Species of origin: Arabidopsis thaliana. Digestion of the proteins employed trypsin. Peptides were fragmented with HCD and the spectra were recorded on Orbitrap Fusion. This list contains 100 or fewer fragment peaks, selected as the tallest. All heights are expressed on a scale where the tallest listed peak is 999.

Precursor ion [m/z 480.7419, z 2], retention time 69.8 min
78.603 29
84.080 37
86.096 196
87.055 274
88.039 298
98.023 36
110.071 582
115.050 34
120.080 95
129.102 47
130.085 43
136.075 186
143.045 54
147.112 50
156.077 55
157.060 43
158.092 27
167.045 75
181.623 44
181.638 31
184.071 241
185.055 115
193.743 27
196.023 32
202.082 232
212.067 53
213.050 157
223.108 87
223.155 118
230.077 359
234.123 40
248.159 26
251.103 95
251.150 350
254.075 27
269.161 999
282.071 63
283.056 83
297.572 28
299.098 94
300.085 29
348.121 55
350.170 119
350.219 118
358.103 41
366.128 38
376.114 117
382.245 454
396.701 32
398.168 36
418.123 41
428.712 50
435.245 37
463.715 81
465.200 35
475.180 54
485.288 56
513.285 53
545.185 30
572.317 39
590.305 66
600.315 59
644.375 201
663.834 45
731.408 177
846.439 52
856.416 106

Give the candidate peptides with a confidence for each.
NDSYVLHL (almost certain)

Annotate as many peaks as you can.
269.161 (y2); 382.245 (y3); 644.375 (y5); 731.408 (y6); 846.439 (y7); 230.077 (b2); 251.150 (y2-H2O); 212.067 (b2-H2O); 213.050 (b2-NH3); 299.098 (b3-H2O); 300.085 (b3-NH3); 87.055 (a1); 202.082 (a2); 223.108 (int. SY-CO); 251.103 (int. SY); 348.121 (int. DSY-H2O); 350.170 (int. SYV); 350.219 (int. VLH); 366.128 (int. DSY); 465.200 (int. DSYV); 513.285 (int. YVLH); 86.096 (immonium L/I); 88.039 (immonium D); 110.071 (immonium H); 136.075 (immonium Y)

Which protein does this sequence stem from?
26S proteasome regulatory subunit 8 homolog A (RPT6A, Q9C5U3), residues 130 to 137 (shared; other genes: 2).

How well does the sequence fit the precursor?
Theoretical m/z 480.7429; mass error -2.1 ppm.

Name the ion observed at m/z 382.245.
The peak at m/z 382.245 belongs to y3, i.e. the last 3 residues (LHL), charge 1+.